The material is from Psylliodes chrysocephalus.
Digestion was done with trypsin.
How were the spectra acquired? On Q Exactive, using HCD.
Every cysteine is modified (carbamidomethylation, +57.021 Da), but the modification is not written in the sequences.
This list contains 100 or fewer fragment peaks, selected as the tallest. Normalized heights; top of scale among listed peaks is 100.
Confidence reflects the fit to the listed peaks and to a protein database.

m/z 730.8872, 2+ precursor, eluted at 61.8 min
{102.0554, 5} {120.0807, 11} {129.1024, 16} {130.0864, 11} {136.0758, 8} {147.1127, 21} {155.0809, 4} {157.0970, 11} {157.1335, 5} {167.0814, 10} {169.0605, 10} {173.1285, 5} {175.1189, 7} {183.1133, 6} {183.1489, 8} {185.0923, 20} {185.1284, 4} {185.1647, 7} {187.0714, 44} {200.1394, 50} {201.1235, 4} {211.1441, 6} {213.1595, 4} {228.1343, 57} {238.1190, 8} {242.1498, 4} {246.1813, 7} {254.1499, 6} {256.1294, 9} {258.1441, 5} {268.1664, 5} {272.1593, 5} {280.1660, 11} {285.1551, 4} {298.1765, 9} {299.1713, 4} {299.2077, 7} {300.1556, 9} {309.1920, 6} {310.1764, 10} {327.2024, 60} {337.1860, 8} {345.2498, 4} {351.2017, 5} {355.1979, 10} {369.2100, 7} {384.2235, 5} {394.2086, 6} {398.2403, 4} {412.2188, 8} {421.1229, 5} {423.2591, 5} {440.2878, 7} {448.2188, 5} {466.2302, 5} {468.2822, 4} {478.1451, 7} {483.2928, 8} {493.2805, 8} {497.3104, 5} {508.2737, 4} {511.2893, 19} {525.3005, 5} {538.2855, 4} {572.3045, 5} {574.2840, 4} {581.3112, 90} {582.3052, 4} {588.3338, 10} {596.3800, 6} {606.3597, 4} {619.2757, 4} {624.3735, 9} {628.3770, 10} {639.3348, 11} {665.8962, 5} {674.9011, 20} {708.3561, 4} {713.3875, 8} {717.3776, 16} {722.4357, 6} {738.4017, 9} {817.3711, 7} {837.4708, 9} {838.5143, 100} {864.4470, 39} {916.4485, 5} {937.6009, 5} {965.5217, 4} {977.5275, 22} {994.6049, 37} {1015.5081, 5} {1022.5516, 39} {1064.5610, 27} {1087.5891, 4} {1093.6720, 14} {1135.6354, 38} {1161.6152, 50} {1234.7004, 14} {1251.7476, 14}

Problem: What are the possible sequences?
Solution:
- EGLPSLFENEVVK - secure, 99%

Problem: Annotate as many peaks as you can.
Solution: {"581.3112": "y10(2+)", "1161.6152": "y10", "187.0714": "b2", "864.4470": "y7", "1064.5610": "y9", "977.5275": "y8", "147.1127": "y1", "129.1024": "y1-H2O", "717.3776": "y6", "280.1660": "int(LPS-H2O)", "120.0807": "imm. F", "130.0864": "y1-NH3", "169.0605": "b2-H2O", "355.1979": "int(GLPS)", "588.3338": "y5", "298.1765": "int(LPS)", "300.1556": "b3", "246.1813": "y2", "268.1664": "int(GLP)", "272.1593": "a3", "572.3045": "y10-H2O(2+)", "466.2302": "b5-H2O", "102.0554": "a1", "574.2840": "int(PSLFE)", "345.2498": "y3"}
Looks chimeric with: NLVIGQVVTDIYK, 2+, precursor 731.42. Ions: b2 228.1343, y2 310.1764, b3 327.2024, y3 423.2591, b4 440.2878, b5 497.3104, y4 538.2855, y5 639.3348, y6 738.4017, y7 837.4708, y9 1022.5516, y10 1135.6354, y11 1234.7004